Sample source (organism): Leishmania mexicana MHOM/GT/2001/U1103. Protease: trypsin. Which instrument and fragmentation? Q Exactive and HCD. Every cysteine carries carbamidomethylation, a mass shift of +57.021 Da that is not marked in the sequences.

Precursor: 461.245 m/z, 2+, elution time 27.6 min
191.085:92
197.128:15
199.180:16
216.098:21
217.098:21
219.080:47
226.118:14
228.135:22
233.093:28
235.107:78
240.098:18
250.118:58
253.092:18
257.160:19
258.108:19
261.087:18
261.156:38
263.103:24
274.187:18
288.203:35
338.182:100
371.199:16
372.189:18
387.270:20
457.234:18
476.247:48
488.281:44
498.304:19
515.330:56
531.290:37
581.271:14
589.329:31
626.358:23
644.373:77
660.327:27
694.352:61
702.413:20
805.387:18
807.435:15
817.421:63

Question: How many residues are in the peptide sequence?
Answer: 7 amino acid residues.

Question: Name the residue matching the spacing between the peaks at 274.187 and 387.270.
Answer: Gap 113.083: leucine or isoleucine (L/I), residue mass 113.084.

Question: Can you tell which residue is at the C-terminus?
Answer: Arginine, written R.

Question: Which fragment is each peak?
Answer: 274.187 is y_2 +VR, 387.270 is y_3 +I, 515.330 is y_4 +Q, 644.373 is y_5 +E, 807.435 is y_6 +Y, 257.160 is y_2-NH3, 498.304 is y_4-NH3, 626.358 is y_5-H2O, 261.087 is b_2-NH3, 250.118 is a_2

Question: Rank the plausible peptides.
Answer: NYEQIVR (90%); else VQLQDYR (5%)

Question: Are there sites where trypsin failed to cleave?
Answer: No.

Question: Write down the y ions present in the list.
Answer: y2, y3, y4, y5 and y6.